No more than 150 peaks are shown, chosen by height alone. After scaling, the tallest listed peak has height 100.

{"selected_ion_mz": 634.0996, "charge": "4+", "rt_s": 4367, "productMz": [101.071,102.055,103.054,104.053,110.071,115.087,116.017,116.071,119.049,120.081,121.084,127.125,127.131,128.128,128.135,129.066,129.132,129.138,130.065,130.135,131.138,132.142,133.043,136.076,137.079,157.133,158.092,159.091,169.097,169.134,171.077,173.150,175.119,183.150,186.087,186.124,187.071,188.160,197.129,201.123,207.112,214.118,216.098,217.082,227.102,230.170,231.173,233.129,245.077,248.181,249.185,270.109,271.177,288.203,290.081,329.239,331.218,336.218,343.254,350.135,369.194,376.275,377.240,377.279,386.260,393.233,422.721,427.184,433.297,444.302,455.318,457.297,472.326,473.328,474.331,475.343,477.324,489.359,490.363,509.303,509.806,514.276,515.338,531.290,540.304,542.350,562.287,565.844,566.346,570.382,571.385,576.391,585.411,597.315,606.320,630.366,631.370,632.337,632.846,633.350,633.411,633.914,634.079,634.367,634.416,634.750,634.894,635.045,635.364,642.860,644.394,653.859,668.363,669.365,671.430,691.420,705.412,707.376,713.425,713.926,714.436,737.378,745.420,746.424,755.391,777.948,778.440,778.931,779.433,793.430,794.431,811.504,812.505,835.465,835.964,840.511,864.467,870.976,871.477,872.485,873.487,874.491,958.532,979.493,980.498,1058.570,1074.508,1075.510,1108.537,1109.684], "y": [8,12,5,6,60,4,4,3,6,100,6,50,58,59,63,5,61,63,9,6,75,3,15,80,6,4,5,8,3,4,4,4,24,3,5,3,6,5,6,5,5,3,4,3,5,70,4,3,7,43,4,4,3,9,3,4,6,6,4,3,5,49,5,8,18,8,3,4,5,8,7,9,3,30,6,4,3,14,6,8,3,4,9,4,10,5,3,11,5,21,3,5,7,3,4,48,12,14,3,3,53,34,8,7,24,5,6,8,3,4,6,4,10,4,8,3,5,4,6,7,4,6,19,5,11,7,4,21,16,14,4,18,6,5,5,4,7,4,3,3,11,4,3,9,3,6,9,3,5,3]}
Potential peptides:
  [TMT6plex]-TLADYADEC[Carbamidomethyl]PK[TMT6plex]PELLAIR - secure
Modifications: a TMT 6/10/11-plex tag on the N-terminus, carbamidomethylation on C9 and a TMT 6/10/11-plex tag on K11
Chemical formula: C107[13C]8H187N25[15N]2O34S
Calculated mass: 2532.3664 Da
Error: +1.2 ppm
Backbone bonds with an ion: 13 of 17
Protein's organism: Oreochromis niloticus
Peptide ends: one end was not made by the enzyme
What each peak is:
102.055,imm(E)
127.125,reporter ion
127.131,reporter ion
128.128,reporter ion
128.135,reporter ion
129.132,reporter ion
129.138,reporter ion
130.135,reporter ion
131.138,reporter ion
132.142,reporter ion isotope
133.043,imm(C(cam))
136.076,imm(Y)
137.079,imm(Y) isotope
158.092,y1-NH3
175.119,y1
230.170,whole tag
231.173,whole tag isotope
271.177,y2-NH3
288.203,y2
331.218,b1
350.135,internal ADY
444.302,b2
472.326,y4
515.338,b3
585.411,y5
630.366,b4
631.370,b4 isotope
713.425,y10 2+
713.926,y10 2+ isotope
777.948,y11 2+
793.430,b5
794.431,b5 isotope
811.504,y7
812.505,y7 isotope
835.465,y12 2+
835.964,y12 2+ isotope
864.467,b6
870.976,y13 2+
871.477,y13 2+ isotope
979.493,b7
980.498,b7 isotope
1108.537,b8

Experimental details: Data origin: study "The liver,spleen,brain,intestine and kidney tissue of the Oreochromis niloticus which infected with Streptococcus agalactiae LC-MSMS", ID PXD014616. Taxonomy: Oreochromis niloticus niloticus. The sample: fraction: 10. Protease: trypsin. Instrument: Q Exactive; fragmentation: HCD.